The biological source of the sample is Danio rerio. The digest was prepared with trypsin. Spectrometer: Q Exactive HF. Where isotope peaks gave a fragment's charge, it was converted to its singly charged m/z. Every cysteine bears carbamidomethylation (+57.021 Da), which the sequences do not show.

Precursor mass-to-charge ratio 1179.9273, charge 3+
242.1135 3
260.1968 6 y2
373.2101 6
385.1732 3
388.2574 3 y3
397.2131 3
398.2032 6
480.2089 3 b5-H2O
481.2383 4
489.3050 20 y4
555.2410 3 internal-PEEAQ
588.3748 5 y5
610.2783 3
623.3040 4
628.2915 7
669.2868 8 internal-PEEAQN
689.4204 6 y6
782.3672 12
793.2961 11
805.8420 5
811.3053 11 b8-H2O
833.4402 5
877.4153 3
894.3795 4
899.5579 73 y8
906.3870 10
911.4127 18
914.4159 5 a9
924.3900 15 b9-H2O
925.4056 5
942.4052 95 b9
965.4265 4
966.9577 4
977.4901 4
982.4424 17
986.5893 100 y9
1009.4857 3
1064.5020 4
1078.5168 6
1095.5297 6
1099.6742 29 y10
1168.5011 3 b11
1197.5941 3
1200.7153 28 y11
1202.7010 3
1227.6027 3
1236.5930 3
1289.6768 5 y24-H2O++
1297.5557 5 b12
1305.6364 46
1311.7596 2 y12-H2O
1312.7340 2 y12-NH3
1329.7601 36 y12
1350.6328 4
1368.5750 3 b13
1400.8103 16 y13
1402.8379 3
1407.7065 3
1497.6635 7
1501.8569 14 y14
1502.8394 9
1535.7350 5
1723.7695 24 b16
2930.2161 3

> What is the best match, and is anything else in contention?
EPVGDDDTLPEEAQNLEALTAETLSPLTVTQIK
Chance of being right: 99%
Other possibilities: none in contention

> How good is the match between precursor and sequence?
We calculate m/z 1179.9280, so the error is -0.6 ppm.

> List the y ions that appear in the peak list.
y2, y3, y4, y5, y6, y8, y9, y10, y11, y12, y13 and y14.

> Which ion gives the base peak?
m/z 986.5893 is y9: the last 9 residues (SPLTVTQIK), charge 1+.